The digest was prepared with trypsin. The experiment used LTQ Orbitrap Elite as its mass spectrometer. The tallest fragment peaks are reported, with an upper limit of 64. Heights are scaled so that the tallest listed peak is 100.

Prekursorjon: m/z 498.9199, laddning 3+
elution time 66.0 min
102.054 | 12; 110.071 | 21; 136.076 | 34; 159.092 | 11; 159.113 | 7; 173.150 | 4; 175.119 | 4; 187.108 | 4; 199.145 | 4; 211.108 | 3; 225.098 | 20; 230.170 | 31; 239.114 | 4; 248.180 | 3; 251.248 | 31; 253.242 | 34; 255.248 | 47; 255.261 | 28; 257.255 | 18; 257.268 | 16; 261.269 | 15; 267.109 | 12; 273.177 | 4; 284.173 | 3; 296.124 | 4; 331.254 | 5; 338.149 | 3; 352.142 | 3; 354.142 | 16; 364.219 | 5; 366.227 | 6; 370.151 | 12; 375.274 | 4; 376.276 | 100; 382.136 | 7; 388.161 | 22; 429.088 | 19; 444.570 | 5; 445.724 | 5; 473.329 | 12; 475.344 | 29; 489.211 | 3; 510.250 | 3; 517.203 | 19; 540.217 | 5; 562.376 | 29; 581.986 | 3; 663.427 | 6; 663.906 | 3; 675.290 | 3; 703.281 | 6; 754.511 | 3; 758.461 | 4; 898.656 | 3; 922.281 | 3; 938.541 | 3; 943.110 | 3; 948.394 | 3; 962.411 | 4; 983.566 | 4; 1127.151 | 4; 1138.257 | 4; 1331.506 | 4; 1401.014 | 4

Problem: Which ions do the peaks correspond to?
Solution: 376.276 y1 +K(tmt), 475.344 y2 +V, 562.376 y3 +S, 663.427 y4 +T, 388.161 b3 +YSH, 517.203 b4 +E, 703.281 b5 +W, 352.142 b5++, 273.177 y3-NH3++, 370.151 b3-H2O, 489.211 a4, 675.290 a5, 354.142 int SHE, 540.217 int SHEW, 102.054 imm(E), 110.071 imm(H), 136.076 imm(Y), 159.092 imm(W), 230.170 intact tag

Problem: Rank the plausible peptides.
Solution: YSHEWETSVK(tmt) (confidence 0.99)

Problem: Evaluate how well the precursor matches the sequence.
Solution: The error is +1.7 ppm relative to the theoretical m/z of 498.9191.